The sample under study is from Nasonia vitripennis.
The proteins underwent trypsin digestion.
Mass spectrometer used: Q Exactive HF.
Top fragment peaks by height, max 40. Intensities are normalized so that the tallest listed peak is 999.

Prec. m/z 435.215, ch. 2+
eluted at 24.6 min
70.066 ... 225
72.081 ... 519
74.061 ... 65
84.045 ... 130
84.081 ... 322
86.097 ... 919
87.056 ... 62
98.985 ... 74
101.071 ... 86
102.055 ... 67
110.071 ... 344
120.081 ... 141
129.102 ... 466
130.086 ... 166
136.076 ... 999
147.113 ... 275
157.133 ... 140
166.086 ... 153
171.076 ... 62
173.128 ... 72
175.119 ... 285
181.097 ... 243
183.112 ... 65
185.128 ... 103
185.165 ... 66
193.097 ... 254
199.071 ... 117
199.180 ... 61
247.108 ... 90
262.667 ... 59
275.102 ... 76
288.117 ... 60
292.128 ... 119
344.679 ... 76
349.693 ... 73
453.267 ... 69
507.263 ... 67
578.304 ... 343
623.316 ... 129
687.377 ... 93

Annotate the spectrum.
y1 (175.12), y4 (507.26), y5 (578.30), b2 (292.13), b2-NH3 (275.10), immonium Q-NH3 (84.05), immonium Q (101.07), immonium F (120.08), immonium Y (136.08)

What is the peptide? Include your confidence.
YQAQFGR - fairly high, 95%

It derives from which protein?
GP-PDE domain-containing protein (A0A7M7Q1E5), residues 267 to 273; number of other genes with the same peptide: 1.